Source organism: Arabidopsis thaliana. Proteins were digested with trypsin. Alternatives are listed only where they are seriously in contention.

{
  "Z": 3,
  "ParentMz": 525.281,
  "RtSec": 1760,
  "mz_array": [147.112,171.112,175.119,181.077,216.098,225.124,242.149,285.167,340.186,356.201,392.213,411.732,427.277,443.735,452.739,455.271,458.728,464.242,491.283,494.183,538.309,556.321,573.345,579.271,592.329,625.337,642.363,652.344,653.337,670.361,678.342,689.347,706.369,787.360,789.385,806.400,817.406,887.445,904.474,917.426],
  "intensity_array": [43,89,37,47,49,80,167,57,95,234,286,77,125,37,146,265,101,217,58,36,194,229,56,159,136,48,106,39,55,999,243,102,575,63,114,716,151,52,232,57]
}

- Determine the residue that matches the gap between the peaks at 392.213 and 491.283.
  The residue matching the gap of 99.070 is valine (V), residue mass 99.068.

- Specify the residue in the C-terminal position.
  K, lysine.

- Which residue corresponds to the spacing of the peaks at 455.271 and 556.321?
  The gap equals 101.050 and corresponds to threonine (T), which has a residue mass of 101.048.

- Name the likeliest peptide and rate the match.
  RQAVTNPTNTVSGTK, 0.99

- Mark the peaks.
  670.361 -> b6 | 706.369 -> y7 | 392.213 -> y4 | 455.271 -> b4 | 356.201 -> b3 | 904.474 -> y9 | 556.321 -> b5 | 538.309 -> b5-H2O | 452.739 -> y9²⁺ | 592.329 -> y6 | 427.277 -> a4 | 642.363 -> a6 | 689.347 -> y7-NH3 | 171.112 -> int AV | 491.283 -> y5 | 285.167 -> b2 | 653.337 -> b6-NH3 | 887.445 -> y9-NH3 | 216.098 -> int TN | 147.112 -> y1 | 652.344 -> b6-H2O | 443.735 -> y9-H2O²⁺

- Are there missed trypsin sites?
  Missed cleavages: 1; C-terminal to R1.